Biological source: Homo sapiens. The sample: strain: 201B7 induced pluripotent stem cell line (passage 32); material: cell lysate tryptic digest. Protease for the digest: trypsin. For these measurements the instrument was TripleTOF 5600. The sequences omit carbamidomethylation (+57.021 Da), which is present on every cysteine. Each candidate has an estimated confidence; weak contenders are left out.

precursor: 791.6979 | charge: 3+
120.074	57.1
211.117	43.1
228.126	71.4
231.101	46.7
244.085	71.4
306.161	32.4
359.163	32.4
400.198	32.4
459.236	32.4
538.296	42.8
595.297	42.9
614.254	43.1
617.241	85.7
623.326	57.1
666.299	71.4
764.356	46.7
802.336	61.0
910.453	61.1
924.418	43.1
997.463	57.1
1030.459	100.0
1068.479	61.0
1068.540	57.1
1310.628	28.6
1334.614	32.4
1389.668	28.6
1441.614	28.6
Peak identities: 666.299: y5+ | 997.463: y8+ | 1068.479: y9+ | 1310.628: y11+ | 802.336: b7+
First choice: NCEEVGLFNELASPFENEFK 0.90
Mods: only the fixed ones
Calculated monoisotopic mass: 2372.0631 Da
Error: +3.7 ppm
Share of listed intensity explained: 20%
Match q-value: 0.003
From protein: Cyclic AMP-dependent transcription factor ATF-2 (ATF2, P15336)
Residues: 78-97
Protein's organism: Homo sapiens
Residues whose order the peaks leave open: N1-L7, F8-N9, E10-L11, S13-F15, E16-K20